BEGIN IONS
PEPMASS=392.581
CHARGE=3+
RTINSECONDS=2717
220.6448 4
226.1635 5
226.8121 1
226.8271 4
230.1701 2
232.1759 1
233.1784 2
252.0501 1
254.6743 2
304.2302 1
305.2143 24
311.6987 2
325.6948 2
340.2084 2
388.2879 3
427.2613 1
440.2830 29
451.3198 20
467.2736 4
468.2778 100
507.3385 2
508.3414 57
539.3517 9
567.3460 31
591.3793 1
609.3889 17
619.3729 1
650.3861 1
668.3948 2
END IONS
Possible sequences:
1. [Acetyl]-ILGLQTGK[TMTpro] | 0.80
Measured neutral mass: 1174.721 Da
Peaks accounted for:
226.1635	y1++
254.6743	y2++
305.2143	intact tag
451.3198	y1+
508.3414	y2+
539.3517	a5+
567.3460	b5+
591.3793	y3-H2O+
609.3889	y3+
650.3861	b6-H2O+
668.3948	b6+

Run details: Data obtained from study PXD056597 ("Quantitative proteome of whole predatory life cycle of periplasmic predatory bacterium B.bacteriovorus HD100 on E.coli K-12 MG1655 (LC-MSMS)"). Species of origin: Bdellovibrio bacteriovorus HD100. Experimental condition: strain: HD100 and K-12 MG1655; material: cell pellet; genotype: wild type; medium: Ca/HEPES buffer. Digestion of the proteins employed trypsin. Instrument used: Orbitrap Fusion Lumos.